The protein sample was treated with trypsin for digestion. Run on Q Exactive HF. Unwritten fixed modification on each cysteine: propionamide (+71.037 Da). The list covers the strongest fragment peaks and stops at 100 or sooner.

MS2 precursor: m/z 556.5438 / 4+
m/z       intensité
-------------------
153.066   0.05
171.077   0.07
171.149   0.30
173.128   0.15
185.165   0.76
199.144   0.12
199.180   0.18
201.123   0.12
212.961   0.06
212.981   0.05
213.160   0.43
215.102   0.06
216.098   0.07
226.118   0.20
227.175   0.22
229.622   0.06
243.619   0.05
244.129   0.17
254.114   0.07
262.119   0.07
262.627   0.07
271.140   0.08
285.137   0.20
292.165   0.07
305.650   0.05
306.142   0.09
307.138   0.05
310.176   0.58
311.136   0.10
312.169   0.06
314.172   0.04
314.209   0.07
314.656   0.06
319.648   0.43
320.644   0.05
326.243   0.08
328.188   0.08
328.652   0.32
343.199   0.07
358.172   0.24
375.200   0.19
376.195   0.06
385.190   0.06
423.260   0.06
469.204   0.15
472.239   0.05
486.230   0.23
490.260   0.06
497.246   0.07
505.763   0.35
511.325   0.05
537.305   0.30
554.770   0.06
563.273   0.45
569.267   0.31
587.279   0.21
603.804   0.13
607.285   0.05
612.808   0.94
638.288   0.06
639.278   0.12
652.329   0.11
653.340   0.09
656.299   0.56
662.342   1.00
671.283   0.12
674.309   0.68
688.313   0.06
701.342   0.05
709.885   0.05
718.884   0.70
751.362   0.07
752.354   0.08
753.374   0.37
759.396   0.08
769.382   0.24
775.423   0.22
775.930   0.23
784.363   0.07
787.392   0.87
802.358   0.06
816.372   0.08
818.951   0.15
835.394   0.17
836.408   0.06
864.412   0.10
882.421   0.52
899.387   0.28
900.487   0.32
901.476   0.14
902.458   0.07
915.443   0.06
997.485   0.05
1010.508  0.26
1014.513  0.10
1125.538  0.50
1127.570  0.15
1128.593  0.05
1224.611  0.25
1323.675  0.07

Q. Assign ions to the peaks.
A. [(171.077, "b4-NH3++"), (171.149, "int VV-CO"), (173.128, "int SL-CO"), (185.165, "int LV-CO"), (199.144, "int VV"), (199.180, "int LL-CO"), (201.123, "int SL"), (213.160, "int LV"), (215.102, "int VD"), (226.118, "b3-NH3"), (227.175, "int LL"), (243.619, "b5++"), (244.129, "int DK"), (285.137, "b6-H2O++"), (292.165, "y2-H2O"), (310.176, "y2"), (314.172, "int VVD"), (314.209, "int SLL"), (326.243, "int LLV"), (328.652, "b7-H2O++"), (343.199, "int VDK"), (358.172, "b4"), (385.190, "b8-H2O++"), (423.260, "y3"), (469.204, "b5-NH3"), (472.239, "int VDKE"), (486.230, "b5"), (497.246, "y8-NH3++"), (505.763, "y8++"), (537.305, "y4"), (563.273, "y9++"), (569.267, "b6-H2O"), (587.279, "b6"), (603.804, "y10-H2O++"), (612.808, "y10++"), (652.329, "y5"), (653.340, "y11-H2O++"), (656.299, "b7-H2O"), (662.342, "y11++"), (674.309, "b7"), (709.885, "y12-H2O++"), (718.884, "y12++"), (753.374, "y6"), (759.396, "a8"), (769.382, "b8-H2O"), (775.423, "y13++"), (775.930, "y13++ isotope"), (787.392, "b8"), (818.951, "y14++"), (864.412, "y7-H2O"), (882.421, "y7"), (900.487, "b9"), (1010.508, "y8"), (1125.538, "y9"), (1224.611, "y10"), (1323.675, "y11")]

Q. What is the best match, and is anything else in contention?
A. KGGDQTSLLVVDKETDNIYK (prob. 0.99)

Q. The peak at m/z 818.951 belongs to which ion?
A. m/z 818.951 corresponds to y14++, i.e. the last 14 residues (SLLVVDKETDNIYK), charge 2+.